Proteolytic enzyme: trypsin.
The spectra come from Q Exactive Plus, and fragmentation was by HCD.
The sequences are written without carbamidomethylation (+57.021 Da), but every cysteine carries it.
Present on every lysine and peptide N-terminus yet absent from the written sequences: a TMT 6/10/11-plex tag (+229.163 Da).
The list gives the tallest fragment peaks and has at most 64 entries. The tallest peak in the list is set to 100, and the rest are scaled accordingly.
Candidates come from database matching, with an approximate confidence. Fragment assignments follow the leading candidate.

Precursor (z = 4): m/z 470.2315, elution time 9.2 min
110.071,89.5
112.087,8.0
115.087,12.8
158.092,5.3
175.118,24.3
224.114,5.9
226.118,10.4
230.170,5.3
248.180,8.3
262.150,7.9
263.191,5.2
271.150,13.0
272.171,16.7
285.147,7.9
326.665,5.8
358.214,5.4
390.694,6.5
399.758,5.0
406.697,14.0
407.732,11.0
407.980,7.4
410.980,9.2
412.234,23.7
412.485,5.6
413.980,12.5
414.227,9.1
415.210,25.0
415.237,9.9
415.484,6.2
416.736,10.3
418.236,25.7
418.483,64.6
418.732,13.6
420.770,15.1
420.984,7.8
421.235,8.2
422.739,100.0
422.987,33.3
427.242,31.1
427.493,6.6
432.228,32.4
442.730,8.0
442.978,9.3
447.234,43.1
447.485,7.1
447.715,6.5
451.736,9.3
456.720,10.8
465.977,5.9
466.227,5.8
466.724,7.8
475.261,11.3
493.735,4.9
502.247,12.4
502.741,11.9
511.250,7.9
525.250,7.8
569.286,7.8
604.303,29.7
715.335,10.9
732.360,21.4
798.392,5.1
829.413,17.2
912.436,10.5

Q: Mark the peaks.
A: 175.12 y1+, 262.15 y2+, 475.26 y4+, 604.30 y5+, 732.36 y6+, 829.41 y7+, 415.21 y7++, 432.23 b2+, 569.29 b3+, 285.15 b3++, 798.39 b5+, 912.44 b6+, 456.72 b6++, 525.25 b7++, 158.09 y1-NH3+, 715.34 y6-NH3+, 406.70 y7-NH3++, 326.67 b4-H2O++, 390.69 b5-H2O++, 447.72 b6-H2O++, 465.98 prec-NH3++++, 110.07 imm. H, 112.09 imm. R-NH3, 230.17 whole tag, 466.23 prec-NH3++++ M+1

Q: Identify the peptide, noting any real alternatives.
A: SDHTQNHPQENVSR (very strong, 99%)

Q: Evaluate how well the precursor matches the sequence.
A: The error is -0.5 ppm relative to the theoretical m/z of 470.2317.

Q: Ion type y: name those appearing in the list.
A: y1, y2, y4, y5, y6 and y7.

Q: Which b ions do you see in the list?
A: b2, b3, b5, b6 and b7.

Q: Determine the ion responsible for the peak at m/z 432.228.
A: It is b2+ at m/z 432.228: the first 2 residues (SD), charge 1+.